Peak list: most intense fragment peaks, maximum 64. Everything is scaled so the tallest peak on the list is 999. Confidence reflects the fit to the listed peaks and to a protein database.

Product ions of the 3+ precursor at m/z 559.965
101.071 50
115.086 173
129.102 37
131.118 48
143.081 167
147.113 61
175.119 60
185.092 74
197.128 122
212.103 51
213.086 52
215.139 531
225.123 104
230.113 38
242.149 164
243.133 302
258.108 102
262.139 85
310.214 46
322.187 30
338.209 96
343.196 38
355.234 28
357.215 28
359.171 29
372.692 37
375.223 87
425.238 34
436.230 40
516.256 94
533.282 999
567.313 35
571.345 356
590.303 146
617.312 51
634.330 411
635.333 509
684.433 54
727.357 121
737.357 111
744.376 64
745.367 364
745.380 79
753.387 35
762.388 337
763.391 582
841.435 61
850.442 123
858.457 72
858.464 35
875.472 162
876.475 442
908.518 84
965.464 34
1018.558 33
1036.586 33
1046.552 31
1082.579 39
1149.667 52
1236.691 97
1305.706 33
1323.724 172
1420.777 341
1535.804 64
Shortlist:
1. AADPSSLQSHIPVLDK (99%)
Mods: none; Explained intensity: 25%; Backbone bonds with an ion: 12 of 15; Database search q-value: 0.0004; Neutral mass: 1676.873 Da
Ion assignments:
101.071 50 Q immonium
115.086 173 a2
129.102 37 y1-H2O
131.118 48 n/a
143.081 167 b2
147.113 61 y1
175.119 60 n/a
185.092 74 n/a
197.128 122 n/a
212.103 51 n/a
213.086 52 n/a
215.139 531 n/a
225.123 104 n/a
230.113 38 a3
242.149 164 n/a
243.133 302 n/a
258.108 102 b3
262.139 85 y2
310.214 46 internal IPV
322.187 30 n/a
338.209 96 n/a
343.196 38 n/a
355.234 28 n/a
357.215 28 y3-H2O
359.171 29 n/a
372.692 37 n/a
375.223 87 y3
425.238 34 internal PVLD
436.230 40 n/a
516.256 94 n/a
533.282 999 n/a
567.313 35 n/a
571.345 356 y5
590.303 146 n/a
617.312 51 n/a
634.330 411 n/a
635.333 509 n/a
684.433 54 y6
727.357 121 n/a
737.357 111 n/a
744.376 64 n/a
745.367 364 n/a
745.380 79 n/a
753.387 35 n/a
762.388 337 n/a
763.391 582 n/a
841.435 61 n/a
850.442 123 n/a
858.457 72 n/a
858.464 35 n/a
875.472 162 n/a
876.475 442 n/a
908.518 84 y8
965.464 34 n/a
1018.558 33 y9-H2O
1036.586 33 y9
1046.552 31 n/a
1082.579 39 n/a
1149.667 52 y10
1236.691 97 y11
1305.706 33 y12-H2O
1323.724 172 y12
1420.777 341 y13
1535.804 64 y14

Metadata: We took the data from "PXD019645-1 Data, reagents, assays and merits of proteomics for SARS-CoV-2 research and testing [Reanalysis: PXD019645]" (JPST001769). Proteins were proteolysed with trypsin. Analysis was carried out on Orbitrap Fusion Lumos.